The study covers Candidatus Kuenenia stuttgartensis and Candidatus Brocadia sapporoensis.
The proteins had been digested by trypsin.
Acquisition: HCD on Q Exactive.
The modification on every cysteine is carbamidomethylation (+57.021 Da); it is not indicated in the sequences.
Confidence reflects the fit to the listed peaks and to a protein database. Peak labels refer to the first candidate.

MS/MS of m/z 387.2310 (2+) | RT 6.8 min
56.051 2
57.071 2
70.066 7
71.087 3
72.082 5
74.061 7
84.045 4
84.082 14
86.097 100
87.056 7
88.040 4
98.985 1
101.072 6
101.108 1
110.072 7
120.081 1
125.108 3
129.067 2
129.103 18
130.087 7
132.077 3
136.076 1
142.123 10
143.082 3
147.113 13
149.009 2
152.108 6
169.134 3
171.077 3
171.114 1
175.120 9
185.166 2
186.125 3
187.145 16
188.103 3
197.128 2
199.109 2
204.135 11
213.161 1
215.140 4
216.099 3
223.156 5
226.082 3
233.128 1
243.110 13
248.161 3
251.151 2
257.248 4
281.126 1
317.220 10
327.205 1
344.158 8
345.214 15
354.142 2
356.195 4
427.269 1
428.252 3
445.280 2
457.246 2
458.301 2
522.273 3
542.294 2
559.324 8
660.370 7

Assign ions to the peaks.
74.061 is immonium T; 84.045 is immonium Q-NH3; 84.082 is immonium K-NH3; 86.097 is immonium L/I; 87.056 is immonium N; 101.072 is immonium Q; 101.108 is immonium K; 129.103 is y1-H2O+; 130.087 is y1-NH3+; 147.113 is y1+; 171.114 is int LG; 186.125 is y2-H2O+; 187.145 is a2+; 188.103 is int TN-CO; 197.128 is b2-H2O+; 204.135 is y2+; 215.140 is b2+; 216.099 is int TN; 243.110 is int NQ; 317.220 is y3+; 344.158 is int TNQ; 356.195 is int NQL; 427.269 is y4-H2O+; 428.252 is y4-NH3+; 445.280 is y4+; 457.246 is b4+; 542.294 is y5-NH3+; 559.324 is y5+; 660.370 is y6+

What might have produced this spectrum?
LTNQLGK
Reliability: near certain
Competing matches: none in contention